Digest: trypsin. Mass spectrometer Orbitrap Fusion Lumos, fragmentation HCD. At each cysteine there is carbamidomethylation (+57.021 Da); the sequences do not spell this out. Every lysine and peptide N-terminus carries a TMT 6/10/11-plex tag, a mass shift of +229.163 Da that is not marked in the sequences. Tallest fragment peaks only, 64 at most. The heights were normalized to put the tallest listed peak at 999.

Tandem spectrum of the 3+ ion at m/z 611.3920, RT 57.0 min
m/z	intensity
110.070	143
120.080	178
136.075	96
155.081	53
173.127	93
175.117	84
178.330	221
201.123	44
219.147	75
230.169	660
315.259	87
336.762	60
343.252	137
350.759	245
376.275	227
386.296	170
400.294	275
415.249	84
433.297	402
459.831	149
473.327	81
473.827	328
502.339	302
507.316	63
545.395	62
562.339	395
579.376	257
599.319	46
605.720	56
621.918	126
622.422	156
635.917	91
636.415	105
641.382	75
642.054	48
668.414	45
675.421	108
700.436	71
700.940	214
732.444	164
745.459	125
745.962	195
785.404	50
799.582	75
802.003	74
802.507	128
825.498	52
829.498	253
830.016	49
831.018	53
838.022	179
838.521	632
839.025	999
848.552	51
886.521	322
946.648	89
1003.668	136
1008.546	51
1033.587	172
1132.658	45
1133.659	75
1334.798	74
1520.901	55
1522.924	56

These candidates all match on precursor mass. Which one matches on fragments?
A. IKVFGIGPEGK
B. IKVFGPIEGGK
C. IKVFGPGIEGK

C: IKVFGPGIEGK.

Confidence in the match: 99%
Peak annotations: 376.275 y1 +K; 433.297 y2 +G; 562.339 y3 +E; 675.421 y4 +I; 732.444 y5 +G; 829.498 y6 +P; 415.249 y6^2+; 886.521 y7 +G; 1033.587 y8 +F; 1132.658 y9 +V; 745.459 y10^2+ +K; 343.252 b1 +I; 350.759 b2^2+ +K; 799.582 b3 +V; 400.294 b3^2+; 946.648 b4 +F; 473.827 b4^2+; 1003.668 b5 +G; 502.339 b5^2+; 579.376 b7^2+ +PG; 635.917 b8^2+ +I; 700.436 b9^2+ +E; 315.259 a1; 605.720 prec-17^3+; 155.081 internal-GP; 120.080 Imm-F; 230.169 whole tag; 636.415 b8^2+ 13C; 745.962 y10^2+ 13C